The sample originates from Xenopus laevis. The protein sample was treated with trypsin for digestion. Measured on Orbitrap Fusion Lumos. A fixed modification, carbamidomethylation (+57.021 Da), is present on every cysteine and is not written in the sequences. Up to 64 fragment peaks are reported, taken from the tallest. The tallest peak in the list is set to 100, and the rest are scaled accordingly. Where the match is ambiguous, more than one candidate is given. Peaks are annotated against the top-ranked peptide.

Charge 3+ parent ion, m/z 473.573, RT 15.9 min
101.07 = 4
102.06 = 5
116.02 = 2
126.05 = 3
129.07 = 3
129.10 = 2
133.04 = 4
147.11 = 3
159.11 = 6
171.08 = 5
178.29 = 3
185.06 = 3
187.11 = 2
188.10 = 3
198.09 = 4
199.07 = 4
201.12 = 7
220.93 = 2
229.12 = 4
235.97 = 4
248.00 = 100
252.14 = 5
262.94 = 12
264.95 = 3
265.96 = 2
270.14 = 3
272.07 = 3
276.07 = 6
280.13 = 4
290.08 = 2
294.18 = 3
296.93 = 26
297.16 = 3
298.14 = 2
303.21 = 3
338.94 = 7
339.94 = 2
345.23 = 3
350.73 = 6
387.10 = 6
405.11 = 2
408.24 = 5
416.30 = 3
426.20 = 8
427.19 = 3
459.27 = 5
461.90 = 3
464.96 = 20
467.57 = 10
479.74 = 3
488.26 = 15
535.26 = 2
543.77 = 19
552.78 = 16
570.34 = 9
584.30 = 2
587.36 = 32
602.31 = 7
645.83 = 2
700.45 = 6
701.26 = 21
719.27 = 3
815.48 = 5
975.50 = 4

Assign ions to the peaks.
147.11 is y_1 | 303.21 is y_2 | 416.30 is y_3 | 587.36 is y_5 | 294.18 is y_5^2+ | 700.45 is y_6 | 350.73 is y_6^2+ | 815.48 is y_7 | 408.24 is y_7^2+ | 975.50 is y_8 | 488.26 is y_8^2+ | 552.78 is y_9^2+ | 602.31 is y_10^2+ | 645.83 is y_11^2+ | 719.27 is b_6 | 129.10 is y_1-18 | 570.34 is y_5-17 | 479.74 is y_8-17^2+ | 543.77 is y_9-18^2+ | 198.09 is b_2-18 | 199.07 is b_2-17 | 297.16 is b_3-18 | 298.14 is b_3-17 | 426.20 is b_4-18 | 427.19 is b_4-17 | 701.26 is b_6-18 | 101.07 is a_1 | 188.10 is a_2 | 467.57 is parent-18^3+ | 159.11 is internal SV-28 | 187.11 is internal SV | 201.12 is internal VE-28 | 229.12 is internal VE | 272.07 is internal EC-18 | 276.07 is internal CD | 290.08 is internal EC | 387.10 is internal ECD-18 | 405.11 is internal ECD | 102.06 is imm. E | 133.04 is imm. C(cam)

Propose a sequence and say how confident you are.
QSVECDINGLRK 99%

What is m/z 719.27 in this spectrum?
That's b_6 at m/z 719.27, in other words the first 6 residues (QSVECD), charge 1+.

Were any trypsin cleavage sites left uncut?
1: after R11.

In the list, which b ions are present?
b6.

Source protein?
Keratin, type I cytoskeletal 19 (krt19.S, Q05AX6), residues 216 to 227 (not unique: other genes encoding it, 3).